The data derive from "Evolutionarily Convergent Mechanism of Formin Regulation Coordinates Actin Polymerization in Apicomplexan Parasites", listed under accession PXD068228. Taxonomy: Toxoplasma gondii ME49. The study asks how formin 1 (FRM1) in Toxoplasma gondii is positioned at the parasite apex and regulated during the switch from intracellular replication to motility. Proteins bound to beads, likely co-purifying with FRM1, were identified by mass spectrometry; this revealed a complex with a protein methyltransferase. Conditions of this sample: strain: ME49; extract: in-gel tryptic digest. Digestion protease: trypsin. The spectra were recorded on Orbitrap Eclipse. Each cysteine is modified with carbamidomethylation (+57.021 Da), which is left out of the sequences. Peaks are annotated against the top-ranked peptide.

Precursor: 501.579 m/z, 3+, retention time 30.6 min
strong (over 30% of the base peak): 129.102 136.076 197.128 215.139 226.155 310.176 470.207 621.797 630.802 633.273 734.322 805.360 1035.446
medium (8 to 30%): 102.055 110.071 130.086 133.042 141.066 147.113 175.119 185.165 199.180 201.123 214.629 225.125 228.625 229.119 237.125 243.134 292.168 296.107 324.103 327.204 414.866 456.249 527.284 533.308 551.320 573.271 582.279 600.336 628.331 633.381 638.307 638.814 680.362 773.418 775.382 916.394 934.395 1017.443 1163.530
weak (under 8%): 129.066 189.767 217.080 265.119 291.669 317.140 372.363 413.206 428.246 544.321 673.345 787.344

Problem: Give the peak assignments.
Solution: 147.113 y1, 310.176 y2, 470.207 y3, 633.273 y4, 317.140 y4++, 734.322 y5, 805.360 y6, 934.395 y7, 1035.446 y8, 1163.530 y9, 582.279 y9++, 630.802 y10++, 243.134 b2, 129.102 y1-H2O, 130.086 y1-NH3, 292.168 y2-H2O, 787.344 y6-H2O, 916.394 y7-H2O, 1017.443 y8-H2O, 573.271 y9-H2O++, 621.797 y10-H2O++, 225.125 b2-H2O, 551.320 b5-H2O, 680.362 b6-H2O, 102.055 a1, 215.139 a2, 226.155 internal-PK, 237.125 internal-TY-CO, 265.119 internal-TY, 296.107 internal-YC-CO, 324.103 internal-YC, 327.204 internal-PKT, 456.249 internal-PKTE, 527.284 internal-PKTEA, 628.331 internal-PKTEAT, 133.042 Imm-C(cam), 136.076 Imm-Y

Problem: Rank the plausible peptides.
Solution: ELPKTEATYCYK [99%]

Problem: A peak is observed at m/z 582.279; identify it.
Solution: The identity of the m/z 582.279 peak is y9++: the last 9 residues (KTEATYCYK), charge 2+.

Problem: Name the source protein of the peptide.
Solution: SAG-related sequence SRS52A (SRS52A, A0A125YJA5), residues 259 to 270.

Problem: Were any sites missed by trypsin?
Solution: Number missed: 1, directly after K4.

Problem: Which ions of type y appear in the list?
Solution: y1, y2, y3, y4, y5, y6, y7, y8, y9 and y10.